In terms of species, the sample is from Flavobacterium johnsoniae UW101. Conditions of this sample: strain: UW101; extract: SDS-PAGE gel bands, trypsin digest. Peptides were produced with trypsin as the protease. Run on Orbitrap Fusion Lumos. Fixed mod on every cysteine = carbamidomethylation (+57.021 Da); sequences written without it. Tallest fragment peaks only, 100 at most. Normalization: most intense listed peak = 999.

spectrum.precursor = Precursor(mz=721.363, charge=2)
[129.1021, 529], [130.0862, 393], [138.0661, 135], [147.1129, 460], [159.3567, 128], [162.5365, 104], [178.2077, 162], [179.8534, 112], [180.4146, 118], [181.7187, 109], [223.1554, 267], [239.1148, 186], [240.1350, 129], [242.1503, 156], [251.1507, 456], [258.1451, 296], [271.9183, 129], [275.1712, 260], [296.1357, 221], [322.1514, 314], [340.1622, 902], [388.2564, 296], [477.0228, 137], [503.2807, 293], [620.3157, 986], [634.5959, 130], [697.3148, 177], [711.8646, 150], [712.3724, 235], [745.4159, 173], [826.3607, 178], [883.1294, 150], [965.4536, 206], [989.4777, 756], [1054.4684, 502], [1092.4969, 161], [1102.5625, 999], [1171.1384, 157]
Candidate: TTHIEDEIDLQK
Confidence in the match: high, 99%
Competing matches: nothing close
Modifications: none; Elemental formula: C61H100N16O24; Theoretical neutral mass: 1440.7096 Da; Matched intensity: 76%; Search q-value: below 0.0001; Precursor neutral mass: 1440.711 Da; Order taken from the database: E5-D6
Ion assignments: y1-H2O 129.1021 | y1-NH3 130.0862 | y1 147.1129 | int HI-CO 223.1554 | int TH 239.1148 | int LQ 242.1503 | int HI 251.1507 | y2-NH3 258.1451 | y2 275.1712 | b3-H2O 322.1514 | b3 340.1622 | y3 388.2564 | y4 503.2807 | y10 2+ 620.3157 | b6 697.3148 | y6 745.4159 | b7 826.3607 | y8 989.4777 | b9 1054.4684 | y9 1102.5625